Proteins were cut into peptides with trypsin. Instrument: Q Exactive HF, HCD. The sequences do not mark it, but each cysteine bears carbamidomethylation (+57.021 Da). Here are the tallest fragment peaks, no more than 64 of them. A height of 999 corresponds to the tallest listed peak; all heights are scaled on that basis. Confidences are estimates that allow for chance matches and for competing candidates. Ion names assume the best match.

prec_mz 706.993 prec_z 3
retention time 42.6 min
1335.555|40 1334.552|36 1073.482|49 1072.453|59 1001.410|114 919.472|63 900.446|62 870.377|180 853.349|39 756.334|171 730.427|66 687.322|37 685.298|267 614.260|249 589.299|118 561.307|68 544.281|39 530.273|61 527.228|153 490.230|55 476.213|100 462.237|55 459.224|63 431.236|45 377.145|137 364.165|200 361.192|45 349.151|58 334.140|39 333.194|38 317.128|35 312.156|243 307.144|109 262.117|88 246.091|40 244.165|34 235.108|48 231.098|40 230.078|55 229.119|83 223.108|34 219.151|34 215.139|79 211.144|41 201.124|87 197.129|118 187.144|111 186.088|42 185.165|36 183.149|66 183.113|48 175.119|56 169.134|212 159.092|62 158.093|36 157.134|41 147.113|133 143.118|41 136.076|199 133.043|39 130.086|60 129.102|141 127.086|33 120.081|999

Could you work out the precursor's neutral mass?
2117.957 Da; that is (m/z − 1.00728) times 3.

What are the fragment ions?
- 147.113: y1 +K
- 307.144: y2 +C
- 364.165: y3 +G
- 527.228: y4 +Y
- 614.260: y5 +S
- 685.298: y6 +A
- 756.334: y7 +A
- 870.377: y8 +N
- 1001.410: y9 +M
- 1072.453: y10 +A
- 1334.552: y12 +DF
- 229.119: b2 +LD
- 490.230: b5 +GGF
- 589.299: b6 +V
- 900.446: b9 +PVD
- 129.102: y1-18
- 130.086: y1-17
- 853.349: y8-17
- 201.124: a2
- 462.237: a5
- 561.307: a6
- 158.093: internal NA-28
- 169.134: internal VP-28
- 186.088: internal NA
- 197.129: internal VP
- 230.078: internal DGG
- 246.091: internal MN
- 262.117: internal GGF
- 312.156: internal PVD
- 317.128: internal AMN
- 334.140: internal DFA
- 377.145: internal DGGF
- 459.224: internal PVDF
- 120.081: immonium F
- 133.043: immonium C(cam)
- 136.076: immonium Y
- 1335.555: y12+i

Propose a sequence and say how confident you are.
LDGGFVPVDFAMNAASYGCK (confident, 99%)

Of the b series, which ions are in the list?
b2, b5, b6 and b9.

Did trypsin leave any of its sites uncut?
Count: 0.

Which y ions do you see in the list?
y1, y2, y3, y4, y5, y6, y7, y8, y9, y10 and y12.